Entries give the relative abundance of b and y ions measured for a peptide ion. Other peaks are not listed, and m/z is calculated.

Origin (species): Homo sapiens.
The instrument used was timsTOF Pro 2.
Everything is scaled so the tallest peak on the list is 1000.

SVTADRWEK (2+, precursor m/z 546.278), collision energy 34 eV
276.16(857) y2+; 462.23(627) y3+; 618.34(492) y4+;
733.36(341) y5+; 804.40(1000) y6+; 905.45(452) y7+;
945.44(198) b8+; 1004.52(484) y8+

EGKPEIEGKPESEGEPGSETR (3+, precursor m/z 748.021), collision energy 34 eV
323.66(1000) y6++; 646.32(773) y6+; 734.35(202) b14++;
775.36(353) y7+; 783.39(546) b7+; 794.86(639) y15++;
832.38(504) y8+; 840.41(277) b8+; 961.42(428) y9+;
964.45(672) y18++; 1048.45(412) y10+; 1274.55(681) y12+

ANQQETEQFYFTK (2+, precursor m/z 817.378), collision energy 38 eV
248.16(1000) y2+; 395.23(922) y3+; 442.20(435) b4+;
558.29(487) y4+; 571.25(400) b5+; 705.36(244) y5+;
801.34(487) b7+; 833.42(313) y6+; 929.40(200) b8+;
962.46(78) y7+; 1063.51(383) y8+; 1192.55(217) y9+;
1320.61(539) y10+; 1448.67(565) y11+

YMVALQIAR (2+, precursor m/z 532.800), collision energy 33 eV
295.11(564) b2+; 394.18(564) b3+; 487.30(673) y4+;
578.30(574) b5+; 600.38(723) y5+; 671.42(584) y6+;
770.49(1000) y7+; 901.53(406) y8+

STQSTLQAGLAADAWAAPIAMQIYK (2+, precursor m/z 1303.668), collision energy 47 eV
551.32(1000) y4+; 746.37(292) b7+; 753.40(697) y6+;
874.43(449) b9+; 963.53(618) y8+; 987.51(854) b10+;
1034.57(596) y9+; 1058.55(506) b11+; 1105.61(303) y10+;
1244.61(483) b13+

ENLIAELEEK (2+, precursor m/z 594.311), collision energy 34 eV
244.09(1000) b2+; 276.16(610) y2+; 357.18(537) b3+;
405.20(684) y3+; 518.28(326) y4+; 647.32(579) y5+;
718.36(758) y6+; 831.45(610) y7+

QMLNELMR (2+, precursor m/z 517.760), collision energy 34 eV
419.24(592) y3+; 548.29(439) y4+; 662.33(816) y5+;
775.41(1000) y6+; 906.45(235) y7+

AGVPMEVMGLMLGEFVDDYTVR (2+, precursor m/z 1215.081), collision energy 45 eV
274.19(249) y2+; 325.19(338) b4+; 375.24(284) y3+;
456.23(368) b5+; 538.30(313) y4+; 585.27(861) b6+;
653.33(642) y5+; 684.34(846) b7+; 768.35(816) y6+;
815.38(1000) b8+; 867.42(393) y7+; 872.40(318) b9+;
985.48(871) b10+; 1014.49(502) y8+; 1116.53(358) b11+;
1143.53(254) y9+; 1200.55(940) y10+; 1229.61(478) b12+;
1286.63(279) b13+; 1313.64(383) y11+; 1415.67(109) b14+;
1444.68(169) y12+; 1557.76(169) y13+; 1614.78(209) y14+

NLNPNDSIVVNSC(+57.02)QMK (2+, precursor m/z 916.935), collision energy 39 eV
228.13(1000) b2+; 342.18(667) b3+; 566.24(579) y4+;
653.27(395) y5+; 668.30(368) b6+; 755.33(228) b7+;
767.32(184) y6+; 866.39(316) y7+; 965.45(421) y8+;
967.48(254) b9+; 1066.55(246) b10+; 1078.54(254) y9+;
1165.57(193) y10+; 1394.64(167) y12+; 1491.69(675) y13+

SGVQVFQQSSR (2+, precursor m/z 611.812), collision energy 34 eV
349.18(520) y3+; 372.19(833) b4+; 477.24(873) y4+;
605.30(745) y5+; 752.37(559) y6+; 851.44(441) y7+;
979.50(1000) y8+; 1135.59(88) y10+

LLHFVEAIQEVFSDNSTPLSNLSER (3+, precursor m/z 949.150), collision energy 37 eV
304.16(482) y2+; 364.23(482) b3+; 391.19(360) y3+;
458.25(895) y8++; 508.77(640) y9++; 511.30(333) b4+;
590.82(456) b10++; 618.32(447) y5+; 640.36(719) b11++;
705.35(737) y6+; 710.34(877) y13++; 713.89(88) b12++;
739.41(658) b6+; 757.41(175) b13++; 783.87(438) y14++;
810.45(202) b7+; 814.92(851) b14++; 871.94(710) b15++;
897.93(903) y16++; 915.46(605) b16++; 915.49(1000) y8+;
923.53(886) b8+; 961.96(631) y17++; 965.98(500) b17++;
1016.54(79) y9+; 1051.59(535) b9+; 1103.57(298) y10+;
1114.57(324) b20++; 1180.64(465) b10+; 1217.61(175) y11+;
1279.70(430) b11+; 1332.64(88) y12+; 1566.74(667) y14+

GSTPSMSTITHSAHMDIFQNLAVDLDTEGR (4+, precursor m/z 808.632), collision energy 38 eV
343.16(633) b4+; 361.18(177) y3+; 462.23(388) y4+;
577.26(476) y5+; 690.34(735) y6+; 805.37(646) y7+;
862.40(415) b9+; 877.90(599) b17++; 904.44(1000) y8+;
951.43(299) b18++; 975.47(340) y9+; 1015.46(395) b19++;
1072.48(755) b20++; 1088.56(558) y10+; 1100.50(299) b11+;
1164.54(463) b22++; 1202.60(156) y11+

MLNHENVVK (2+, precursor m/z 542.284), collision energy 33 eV
246.18(256) y2+; 359.17(564) b3+; 459.29(504) y4+;
496.23(474) b4+; 588.34(301) y5+; 625.28(865) b5+;
725.39(1000) y6+; 739.32(594) b6+; 838.39(692) b7+;
839.44(444) y7+